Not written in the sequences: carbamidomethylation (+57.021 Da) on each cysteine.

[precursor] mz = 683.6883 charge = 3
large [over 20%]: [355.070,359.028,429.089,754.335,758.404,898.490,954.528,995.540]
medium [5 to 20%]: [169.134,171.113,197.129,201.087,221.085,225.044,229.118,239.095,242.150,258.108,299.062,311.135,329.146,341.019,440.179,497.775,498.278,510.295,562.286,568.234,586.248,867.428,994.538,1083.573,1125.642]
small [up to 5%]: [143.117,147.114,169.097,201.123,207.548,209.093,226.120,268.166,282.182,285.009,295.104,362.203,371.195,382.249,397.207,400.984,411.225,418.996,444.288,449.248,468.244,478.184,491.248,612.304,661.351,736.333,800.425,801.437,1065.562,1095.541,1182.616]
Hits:
* EQAEQPAIVEPVPVAEAGSK	very high, 99%
Modified residues: none
Molecular formula: C89H145N23O32
Cleavages seen: 13 of 19
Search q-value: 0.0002
Source protein: Disks large-associated protein 5 (LOC113498094, A0A7E5VZM5)
Position in protein: 519-538
Taxon: Trichoplusia ni
Observed mass: 2048.043 Da
Order taken from the database: E1-Q2, E4-Q5, P6-A7, P11-V12, A17-S19
Interpreted peaks: 758.404 is y8, 954.528 is y10, 754.335 is b7, 867.428 is b8, 169.134 is PV-CO internal, 586.248 is b5, 562.286 is y6, 311.135 is b3-H2O, 201.087 is AE internal, 197.129 is PV internal, 1083.573 is y11, 171.113 is VA internal, 440.179 is b4-H2O, 229.118 is VE internal, 329.146 is b3, 568.234 is b5-H2O, 258.108 is b2, 510.295 is PAIVE internal, 362.203 is y4, 1182.616 is y12, 491.248 is y5, 736.333 is b7-H2O, 143.117 is VA-CO internal, 268.166 is PVA internal, 282.182 is PAI internal, 468.244 is PVAEA internal, 1065.562 is y11-H2O, 226.120 is QP internal, 1095.541 is b10, 397.207 is PVAE internal, 169.097 is PA internal, 201.123 is VE-CO internal, 371.195 is y8-NH3++, 661.351 is y7, 147.114 is y1

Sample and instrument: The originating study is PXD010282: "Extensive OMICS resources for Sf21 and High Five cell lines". Organisms in this study: Spodoptera frugiperda and Trichoplusia ni. Sample details: strain: High Five; material: cells; extract: tryptic peptides, high pH reversed-phase prefractionated; method: MaxQuant Andromeda peak list, HCD FTMS. Cleaved with trypsin. The peak lists were processed by MaxQuant, which moves fragments of known charge to their 1+ m/z.